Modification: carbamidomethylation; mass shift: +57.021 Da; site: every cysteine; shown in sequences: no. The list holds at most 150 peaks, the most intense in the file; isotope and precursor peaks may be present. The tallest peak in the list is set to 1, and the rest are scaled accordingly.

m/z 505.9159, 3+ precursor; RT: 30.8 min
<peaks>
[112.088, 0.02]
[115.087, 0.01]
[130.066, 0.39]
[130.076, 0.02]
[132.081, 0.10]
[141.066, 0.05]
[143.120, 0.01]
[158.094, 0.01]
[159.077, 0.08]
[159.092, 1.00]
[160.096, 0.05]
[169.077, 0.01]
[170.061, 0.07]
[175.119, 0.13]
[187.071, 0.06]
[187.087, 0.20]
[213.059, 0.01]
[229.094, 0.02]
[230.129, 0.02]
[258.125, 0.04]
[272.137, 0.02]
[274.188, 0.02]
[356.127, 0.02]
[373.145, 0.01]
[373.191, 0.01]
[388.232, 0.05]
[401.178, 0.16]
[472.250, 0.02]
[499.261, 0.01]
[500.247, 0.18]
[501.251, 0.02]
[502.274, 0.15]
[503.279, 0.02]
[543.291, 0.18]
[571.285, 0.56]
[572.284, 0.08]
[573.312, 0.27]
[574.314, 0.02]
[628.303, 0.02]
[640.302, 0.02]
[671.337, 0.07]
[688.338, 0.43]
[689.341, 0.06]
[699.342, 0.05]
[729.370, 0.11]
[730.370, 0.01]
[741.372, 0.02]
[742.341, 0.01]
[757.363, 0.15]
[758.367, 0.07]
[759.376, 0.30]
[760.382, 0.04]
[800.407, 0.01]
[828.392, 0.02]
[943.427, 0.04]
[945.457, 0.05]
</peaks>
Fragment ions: 175.12 y(1)+ +R, 274.19 y(2)+ +V, 388.23 y(3)+ +N, 502.27 y(4)+ +N, 573.31 y(5)+ +A, 688.34 y(6)+ +D, 759.38 y(7)+ +A, 945.46 y(8)+ +W, 272.14 b(2)+ +RD, 401.18 b(3)+ +E, 500.25 b(4)+ +V, 571.29 b(5)+ +A, 757.36 b(6)+ +W, 943.43 b(8)+ +AD, 158.09 y(1)-NH3+, 741.37 y(7)-H2O+, 742.34 y(7)-NH3+, 472.25 a(4)+, 543.29 a(5)+, 729.37 a(6)+, 758.37 parent++, 159.08 AD-CO internal, 187.07 AD internal, 229.09 NN internal, 230.13 AW-CO internal, 258.13 AW internal, 112.09 imm R-NH3, 159.09 imm W, 160.10 imm W iso1, 501.25 b(4)+ iso1, 503.28 y(4)+ iso1, 572.28 b(5)+ iso1, 574.31 y(5)+ iso1, 689.34 y(6)+ iso1, 730.37 a(6)+ iso1, 760.38 y(7)+ iso1
Putative IDs:
1) RDEVAWADANNVR: near certain, 99%
Modifications: none; Formula: C63H98N22O22; Theoretical neutral mass: 1514.7226 Da; Intensity explained: 80%; Backbone bonds with an ion: 11 of 12; Neutral mass: 1514.726 Da

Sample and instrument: Species of origin: Microbacterium sp. Conditions of this sample: strain: HG3. The digesting enzyme was trypsin. For these measurements the instrument was Q Exactive HF.